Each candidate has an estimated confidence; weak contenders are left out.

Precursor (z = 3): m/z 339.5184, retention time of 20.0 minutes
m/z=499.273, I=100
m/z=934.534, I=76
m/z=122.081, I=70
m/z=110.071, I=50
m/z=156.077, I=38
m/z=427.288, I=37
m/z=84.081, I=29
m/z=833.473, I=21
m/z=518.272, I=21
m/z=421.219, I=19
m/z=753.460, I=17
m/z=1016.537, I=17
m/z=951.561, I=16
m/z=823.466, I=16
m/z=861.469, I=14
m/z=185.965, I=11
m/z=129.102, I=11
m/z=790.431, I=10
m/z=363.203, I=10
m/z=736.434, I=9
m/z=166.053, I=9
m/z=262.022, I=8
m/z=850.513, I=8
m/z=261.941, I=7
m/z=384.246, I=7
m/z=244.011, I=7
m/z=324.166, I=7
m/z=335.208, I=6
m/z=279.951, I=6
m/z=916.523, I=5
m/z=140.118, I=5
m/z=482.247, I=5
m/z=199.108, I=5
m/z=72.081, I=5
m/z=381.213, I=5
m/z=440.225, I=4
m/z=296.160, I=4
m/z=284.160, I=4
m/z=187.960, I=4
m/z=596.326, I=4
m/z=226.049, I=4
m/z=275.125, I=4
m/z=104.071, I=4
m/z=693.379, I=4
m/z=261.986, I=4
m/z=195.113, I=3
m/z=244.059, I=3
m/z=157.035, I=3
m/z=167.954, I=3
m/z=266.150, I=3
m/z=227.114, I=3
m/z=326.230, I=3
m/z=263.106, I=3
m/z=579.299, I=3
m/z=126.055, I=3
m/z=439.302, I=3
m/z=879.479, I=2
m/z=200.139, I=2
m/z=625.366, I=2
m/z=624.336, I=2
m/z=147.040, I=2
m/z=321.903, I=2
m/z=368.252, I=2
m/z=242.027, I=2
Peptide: RARDPPPAH, probability 0.99
Molecular formula: C43H69N17O12
Precursor error: +2.2 ppm
Matched intensity: 44%
Backbone bonds with an ion: 6 of 8
Protein: Mitochondrial carrier homolog 1 (MTCH1, Q9NZJ7)
Position in protein: 39-47
Measured neutral mass: 1015.533 Da
Order not fixed by the main ion series: R1-R3
Peaks accounted for: immonium H 110.071, y1 156.077, y2 227.114, internal-PPA 266.150, y3 324.166, internal-PPPA 363.203, b3 384.246, y4 421.219, internal-ARDP 440.225, b4-NH3 482.247, b4 499.273, y5 518.272, b5-NH3 579.299, b5 596.326, b6 693.379, b7 790.431, a8 833.473, b8 861.469, precursor 1016.537

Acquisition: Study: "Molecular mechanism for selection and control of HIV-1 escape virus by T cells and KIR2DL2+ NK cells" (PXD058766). Species in the dataset: Homo sapiens and Human immunodeficiency virus 1. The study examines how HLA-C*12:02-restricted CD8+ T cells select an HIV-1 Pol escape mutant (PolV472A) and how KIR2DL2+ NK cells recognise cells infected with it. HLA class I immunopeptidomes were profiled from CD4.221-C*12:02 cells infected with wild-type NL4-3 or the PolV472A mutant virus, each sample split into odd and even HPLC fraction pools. Conditions of this sample: strain: CD4.221-C*12:02; material: B lymphoblastoid cells; treatment: HIV-1 NL4-3 PolV472A infection; genotype: virus Pol V472A mutant; time: 3 days post infection; extract: HLA class I peptides (W6/32 immunoprecipitation); fraction: odd fraction pool. The spectra come from peptides that were not subjected to protease digestion. What were the spectra measured on? Q Exactive HF.